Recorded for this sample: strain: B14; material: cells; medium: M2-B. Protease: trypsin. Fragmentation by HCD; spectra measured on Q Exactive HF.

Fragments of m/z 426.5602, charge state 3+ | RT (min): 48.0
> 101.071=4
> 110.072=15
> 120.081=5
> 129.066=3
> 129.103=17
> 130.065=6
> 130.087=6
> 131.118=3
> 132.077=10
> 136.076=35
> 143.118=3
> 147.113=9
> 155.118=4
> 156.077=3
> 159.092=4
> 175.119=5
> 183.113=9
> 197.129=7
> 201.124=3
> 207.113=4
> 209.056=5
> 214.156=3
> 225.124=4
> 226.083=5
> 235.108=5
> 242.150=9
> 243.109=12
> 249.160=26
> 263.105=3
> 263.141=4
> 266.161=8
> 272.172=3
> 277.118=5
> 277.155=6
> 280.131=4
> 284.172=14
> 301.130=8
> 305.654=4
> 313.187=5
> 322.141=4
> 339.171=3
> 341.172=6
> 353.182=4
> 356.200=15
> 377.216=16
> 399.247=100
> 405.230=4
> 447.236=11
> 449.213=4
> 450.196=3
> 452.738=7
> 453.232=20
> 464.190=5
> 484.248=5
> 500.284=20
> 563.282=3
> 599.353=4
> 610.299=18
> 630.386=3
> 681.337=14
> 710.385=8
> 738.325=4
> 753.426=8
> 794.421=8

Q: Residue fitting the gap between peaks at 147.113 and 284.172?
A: The distance between the peaks is 137.059, which fits the residue mass of histidine (H), 137.059.

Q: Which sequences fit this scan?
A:
* NQLQLAYYHK (confident, 99%)

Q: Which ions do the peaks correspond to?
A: 136.076 immonium Y; 453.232 y7-NH3 2+; 610.299 y4; 129.103 y1-H2O; 110.072 immonium H; 284.172 y2; 681.337 y5; 243.109 b2; 447.236 y3; 147.113 y1; 794.421 y6; 266.161 y2-H2O; 130.087 y1-NH3; 341.172 y5 2+; 226.083 b2-NH3; 464.190 internal YYH; 313.187 internal QLA; 484.248 b4; 101.071 immonium Q; 305.654 y4 2+; 339.171 b3-NH3

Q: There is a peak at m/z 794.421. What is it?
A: m/z 794.421 = y6; the last 6 residues (LAYYHK), charge 1+.

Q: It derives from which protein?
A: Uncharacterized protein (PBR_1756, D8DYD5), residues 373 to 382.

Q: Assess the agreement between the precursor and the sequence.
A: Theory gives m/z 426.5594; the error is then +1.8 ppm.